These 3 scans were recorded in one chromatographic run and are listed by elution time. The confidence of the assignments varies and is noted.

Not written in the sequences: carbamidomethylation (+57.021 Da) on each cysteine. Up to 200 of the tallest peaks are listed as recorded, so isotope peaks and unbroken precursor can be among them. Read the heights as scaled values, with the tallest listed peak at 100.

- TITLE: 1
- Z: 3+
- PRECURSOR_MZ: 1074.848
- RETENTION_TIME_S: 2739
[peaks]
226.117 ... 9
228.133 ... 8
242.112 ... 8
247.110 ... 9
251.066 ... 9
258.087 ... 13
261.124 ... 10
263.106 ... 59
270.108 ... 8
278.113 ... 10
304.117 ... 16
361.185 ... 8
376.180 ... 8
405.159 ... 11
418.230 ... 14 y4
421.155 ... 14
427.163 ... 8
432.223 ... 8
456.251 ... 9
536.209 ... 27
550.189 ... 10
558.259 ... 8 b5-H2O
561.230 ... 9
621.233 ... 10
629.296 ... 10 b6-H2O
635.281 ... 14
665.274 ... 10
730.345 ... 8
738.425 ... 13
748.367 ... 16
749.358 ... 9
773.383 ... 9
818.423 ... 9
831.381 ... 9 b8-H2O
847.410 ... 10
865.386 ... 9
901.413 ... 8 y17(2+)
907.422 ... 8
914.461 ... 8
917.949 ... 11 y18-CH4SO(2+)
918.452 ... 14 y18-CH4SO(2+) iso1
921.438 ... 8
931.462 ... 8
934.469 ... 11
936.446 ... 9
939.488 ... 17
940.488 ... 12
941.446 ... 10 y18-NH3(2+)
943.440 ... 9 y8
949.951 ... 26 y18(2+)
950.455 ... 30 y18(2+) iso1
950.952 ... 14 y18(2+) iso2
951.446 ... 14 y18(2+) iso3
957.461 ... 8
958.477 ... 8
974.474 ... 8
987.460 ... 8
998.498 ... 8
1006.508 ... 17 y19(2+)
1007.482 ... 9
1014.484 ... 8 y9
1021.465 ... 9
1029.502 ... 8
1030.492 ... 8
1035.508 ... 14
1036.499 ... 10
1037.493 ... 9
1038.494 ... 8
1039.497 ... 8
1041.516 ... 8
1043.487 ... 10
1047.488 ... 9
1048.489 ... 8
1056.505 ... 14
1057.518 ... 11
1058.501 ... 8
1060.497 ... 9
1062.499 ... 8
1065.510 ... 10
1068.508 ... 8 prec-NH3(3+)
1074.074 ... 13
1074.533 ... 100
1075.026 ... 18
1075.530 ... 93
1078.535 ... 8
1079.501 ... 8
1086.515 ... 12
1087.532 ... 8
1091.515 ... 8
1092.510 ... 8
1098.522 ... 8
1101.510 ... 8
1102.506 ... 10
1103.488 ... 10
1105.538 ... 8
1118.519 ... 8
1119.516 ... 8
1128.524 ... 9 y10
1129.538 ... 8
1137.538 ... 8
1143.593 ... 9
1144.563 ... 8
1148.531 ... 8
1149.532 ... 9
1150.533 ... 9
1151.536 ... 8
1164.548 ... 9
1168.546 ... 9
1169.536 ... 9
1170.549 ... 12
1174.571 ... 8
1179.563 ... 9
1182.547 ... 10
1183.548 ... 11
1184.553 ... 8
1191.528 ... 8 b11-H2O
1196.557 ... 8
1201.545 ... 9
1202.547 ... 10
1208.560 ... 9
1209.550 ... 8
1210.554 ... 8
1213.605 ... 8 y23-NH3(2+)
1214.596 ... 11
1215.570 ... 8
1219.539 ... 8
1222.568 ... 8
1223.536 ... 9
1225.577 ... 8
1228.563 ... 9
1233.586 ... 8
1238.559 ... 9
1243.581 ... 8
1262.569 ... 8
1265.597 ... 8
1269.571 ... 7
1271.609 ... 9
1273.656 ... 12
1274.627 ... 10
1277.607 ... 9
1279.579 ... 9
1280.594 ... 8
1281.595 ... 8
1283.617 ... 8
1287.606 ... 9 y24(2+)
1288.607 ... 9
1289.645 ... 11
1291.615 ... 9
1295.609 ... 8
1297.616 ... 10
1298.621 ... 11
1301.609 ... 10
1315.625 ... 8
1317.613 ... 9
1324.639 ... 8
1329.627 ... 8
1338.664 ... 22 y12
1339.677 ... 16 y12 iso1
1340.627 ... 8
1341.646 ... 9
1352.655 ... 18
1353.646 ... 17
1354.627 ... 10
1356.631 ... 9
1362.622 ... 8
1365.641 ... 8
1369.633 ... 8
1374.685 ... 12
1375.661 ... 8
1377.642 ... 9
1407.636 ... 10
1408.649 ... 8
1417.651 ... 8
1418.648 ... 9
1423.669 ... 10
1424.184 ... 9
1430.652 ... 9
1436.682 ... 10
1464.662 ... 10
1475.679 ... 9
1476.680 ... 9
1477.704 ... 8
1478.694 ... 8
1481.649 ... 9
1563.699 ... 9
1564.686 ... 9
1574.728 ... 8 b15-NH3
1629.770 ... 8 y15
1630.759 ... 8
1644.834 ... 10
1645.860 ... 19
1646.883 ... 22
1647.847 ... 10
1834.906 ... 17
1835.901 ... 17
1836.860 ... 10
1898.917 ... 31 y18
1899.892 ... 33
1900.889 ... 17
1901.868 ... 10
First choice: EMTTLAMANFVIPGDSGFPLNAM(ox)YSKPSSK via the M+2 peak (confidence 45%); EMTTLAMAN(deam)FVIPGDSGFPLNAM(ox)YSKPSSK via the M+1 peak (confidence 10%)
The extra dalton could be deamidation or an isotope peak.
Observed mass: 3221.522 Da (M+2 peak)

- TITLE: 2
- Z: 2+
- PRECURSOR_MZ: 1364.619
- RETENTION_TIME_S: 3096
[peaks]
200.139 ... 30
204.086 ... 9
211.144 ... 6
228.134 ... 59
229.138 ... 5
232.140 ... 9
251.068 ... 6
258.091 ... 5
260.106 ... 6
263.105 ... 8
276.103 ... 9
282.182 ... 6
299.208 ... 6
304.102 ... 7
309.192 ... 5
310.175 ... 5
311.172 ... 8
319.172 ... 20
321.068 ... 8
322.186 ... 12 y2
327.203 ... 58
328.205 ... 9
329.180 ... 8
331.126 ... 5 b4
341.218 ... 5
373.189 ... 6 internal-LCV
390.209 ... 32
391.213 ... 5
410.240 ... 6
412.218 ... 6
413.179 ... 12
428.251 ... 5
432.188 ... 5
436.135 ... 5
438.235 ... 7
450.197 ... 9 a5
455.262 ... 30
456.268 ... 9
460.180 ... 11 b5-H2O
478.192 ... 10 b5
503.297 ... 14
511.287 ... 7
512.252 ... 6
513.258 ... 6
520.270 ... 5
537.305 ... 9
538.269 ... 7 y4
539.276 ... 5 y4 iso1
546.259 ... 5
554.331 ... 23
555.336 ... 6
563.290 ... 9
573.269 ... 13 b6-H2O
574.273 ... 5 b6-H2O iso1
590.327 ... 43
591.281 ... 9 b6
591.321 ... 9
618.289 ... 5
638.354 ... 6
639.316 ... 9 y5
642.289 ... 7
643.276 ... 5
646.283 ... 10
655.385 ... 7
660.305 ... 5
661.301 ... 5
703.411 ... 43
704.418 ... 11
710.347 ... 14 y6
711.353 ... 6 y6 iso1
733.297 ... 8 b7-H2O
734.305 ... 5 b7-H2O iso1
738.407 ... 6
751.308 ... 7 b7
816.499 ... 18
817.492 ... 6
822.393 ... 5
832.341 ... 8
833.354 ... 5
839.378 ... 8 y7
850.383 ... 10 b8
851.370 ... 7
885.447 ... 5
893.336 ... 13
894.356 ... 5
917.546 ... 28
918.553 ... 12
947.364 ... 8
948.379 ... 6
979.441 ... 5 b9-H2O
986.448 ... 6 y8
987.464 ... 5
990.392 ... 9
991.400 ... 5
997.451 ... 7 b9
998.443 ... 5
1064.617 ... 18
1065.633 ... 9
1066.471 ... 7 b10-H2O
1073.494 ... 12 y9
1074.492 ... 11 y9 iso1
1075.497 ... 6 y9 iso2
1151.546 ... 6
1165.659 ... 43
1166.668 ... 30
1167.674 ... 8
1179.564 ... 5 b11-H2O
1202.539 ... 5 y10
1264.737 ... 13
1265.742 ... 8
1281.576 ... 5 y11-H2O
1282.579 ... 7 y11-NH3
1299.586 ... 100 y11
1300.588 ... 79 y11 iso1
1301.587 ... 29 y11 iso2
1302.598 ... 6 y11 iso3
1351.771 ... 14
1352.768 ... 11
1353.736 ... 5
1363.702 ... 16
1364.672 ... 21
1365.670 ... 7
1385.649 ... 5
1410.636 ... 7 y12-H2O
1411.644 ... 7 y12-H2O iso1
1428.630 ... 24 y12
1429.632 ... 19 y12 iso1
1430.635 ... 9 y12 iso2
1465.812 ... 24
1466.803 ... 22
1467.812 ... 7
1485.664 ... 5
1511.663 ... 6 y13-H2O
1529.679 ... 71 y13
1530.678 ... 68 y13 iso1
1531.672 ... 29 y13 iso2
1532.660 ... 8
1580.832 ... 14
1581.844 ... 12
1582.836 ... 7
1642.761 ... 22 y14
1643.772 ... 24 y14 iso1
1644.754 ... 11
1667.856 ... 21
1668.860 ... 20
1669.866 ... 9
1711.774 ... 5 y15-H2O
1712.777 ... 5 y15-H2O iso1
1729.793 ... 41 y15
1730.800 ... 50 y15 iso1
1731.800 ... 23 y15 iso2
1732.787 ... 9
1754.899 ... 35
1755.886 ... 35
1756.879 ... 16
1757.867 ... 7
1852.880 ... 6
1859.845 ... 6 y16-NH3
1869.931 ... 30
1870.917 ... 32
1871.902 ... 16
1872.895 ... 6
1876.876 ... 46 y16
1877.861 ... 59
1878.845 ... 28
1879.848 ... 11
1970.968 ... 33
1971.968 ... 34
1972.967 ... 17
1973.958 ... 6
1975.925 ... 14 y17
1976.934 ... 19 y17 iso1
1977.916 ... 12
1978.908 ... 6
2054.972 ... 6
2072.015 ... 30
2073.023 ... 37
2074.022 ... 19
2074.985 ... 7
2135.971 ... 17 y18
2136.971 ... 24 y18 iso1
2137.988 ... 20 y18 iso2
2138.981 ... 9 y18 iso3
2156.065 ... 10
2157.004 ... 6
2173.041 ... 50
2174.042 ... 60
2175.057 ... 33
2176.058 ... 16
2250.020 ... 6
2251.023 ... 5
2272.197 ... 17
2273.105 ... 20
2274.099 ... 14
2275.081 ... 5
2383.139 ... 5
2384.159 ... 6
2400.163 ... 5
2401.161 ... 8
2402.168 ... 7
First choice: SGEGFLCVFSITEPESFEATSEFR via the M+2 peak (confidence 99%)
Modified residues: only the fixed ones | Calculated monoisotopic mass: 2725.2218 Da | Matched intensity: 34% | Backbone bonds with an ion: 18 of 23 | Observed mass: 2727.223 Da (M+2 peak)

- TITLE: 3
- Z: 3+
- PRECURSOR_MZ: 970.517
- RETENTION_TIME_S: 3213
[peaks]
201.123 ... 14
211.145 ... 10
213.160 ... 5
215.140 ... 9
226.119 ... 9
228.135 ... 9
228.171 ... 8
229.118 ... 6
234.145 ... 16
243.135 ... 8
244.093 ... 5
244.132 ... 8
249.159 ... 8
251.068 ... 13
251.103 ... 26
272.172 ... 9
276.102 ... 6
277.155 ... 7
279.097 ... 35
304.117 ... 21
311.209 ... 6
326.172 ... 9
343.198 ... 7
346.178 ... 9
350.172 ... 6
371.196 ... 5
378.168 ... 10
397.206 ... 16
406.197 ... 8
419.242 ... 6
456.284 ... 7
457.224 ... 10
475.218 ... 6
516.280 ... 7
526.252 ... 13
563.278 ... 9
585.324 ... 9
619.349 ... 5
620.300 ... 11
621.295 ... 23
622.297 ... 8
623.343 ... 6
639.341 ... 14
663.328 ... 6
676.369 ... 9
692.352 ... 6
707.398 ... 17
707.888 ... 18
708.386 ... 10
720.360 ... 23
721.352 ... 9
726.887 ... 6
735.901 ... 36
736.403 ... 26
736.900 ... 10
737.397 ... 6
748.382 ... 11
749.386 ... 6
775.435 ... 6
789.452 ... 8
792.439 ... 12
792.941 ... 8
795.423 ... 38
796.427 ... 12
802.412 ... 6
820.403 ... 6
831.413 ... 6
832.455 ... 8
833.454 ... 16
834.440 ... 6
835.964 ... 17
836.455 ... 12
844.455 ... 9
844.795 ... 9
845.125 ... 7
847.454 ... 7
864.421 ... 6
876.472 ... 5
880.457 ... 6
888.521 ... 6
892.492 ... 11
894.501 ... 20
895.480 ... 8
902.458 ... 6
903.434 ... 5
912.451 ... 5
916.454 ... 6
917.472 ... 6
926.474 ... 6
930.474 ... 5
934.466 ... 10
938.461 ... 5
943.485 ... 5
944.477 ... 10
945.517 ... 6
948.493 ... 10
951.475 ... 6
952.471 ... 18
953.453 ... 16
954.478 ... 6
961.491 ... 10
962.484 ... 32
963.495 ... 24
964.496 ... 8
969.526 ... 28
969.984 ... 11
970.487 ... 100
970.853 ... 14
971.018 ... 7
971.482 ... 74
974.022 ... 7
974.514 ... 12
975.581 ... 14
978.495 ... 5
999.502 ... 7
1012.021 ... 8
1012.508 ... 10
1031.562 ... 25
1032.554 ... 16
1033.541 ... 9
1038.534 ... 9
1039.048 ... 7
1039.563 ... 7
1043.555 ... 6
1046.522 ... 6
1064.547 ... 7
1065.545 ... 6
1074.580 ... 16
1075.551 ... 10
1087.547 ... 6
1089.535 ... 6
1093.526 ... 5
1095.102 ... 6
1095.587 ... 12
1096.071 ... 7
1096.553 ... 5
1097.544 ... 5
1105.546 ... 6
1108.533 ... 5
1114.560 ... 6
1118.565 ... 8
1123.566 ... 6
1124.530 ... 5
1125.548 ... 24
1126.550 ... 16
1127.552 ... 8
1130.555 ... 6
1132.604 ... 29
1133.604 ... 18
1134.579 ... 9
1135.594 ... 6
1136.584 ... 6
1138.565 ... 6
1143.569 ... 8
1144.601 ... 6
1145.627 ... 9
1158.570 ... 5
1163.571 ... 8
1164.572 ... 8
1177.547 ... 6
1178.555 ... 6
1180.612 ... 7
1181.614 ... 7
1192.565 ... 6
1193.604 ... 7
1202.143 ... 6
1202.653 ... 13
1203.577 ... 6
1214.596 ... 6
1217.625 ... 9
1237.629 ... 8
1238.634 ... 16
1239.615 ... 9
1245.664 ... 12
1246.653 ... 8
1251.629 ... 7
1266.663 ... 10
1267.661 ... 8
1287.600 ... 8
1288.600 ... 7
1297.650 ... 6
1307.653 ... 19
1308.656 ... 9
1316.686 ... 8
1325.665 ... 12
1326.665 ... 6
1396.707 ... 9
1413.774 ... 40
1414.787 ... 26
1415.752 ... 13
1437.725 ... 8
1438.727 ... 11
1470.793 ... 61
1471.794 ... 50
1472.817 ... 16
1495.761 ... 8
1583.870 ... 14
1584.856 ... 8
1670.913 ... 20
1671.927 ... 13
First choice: unassigned
Observed mass: 2908.529 Da

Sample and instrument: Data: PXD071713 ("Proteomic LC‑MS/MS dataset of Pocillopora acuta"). Material from Pocillopora acuta was analysed. Recorded for this sample: material: whole larvae (pool of 10); time: stage 4 settler. Proteolytic enzyme: trypsin. The peptide ions were fragmented by HCD; the mass spectrometer was Q Exactive HF.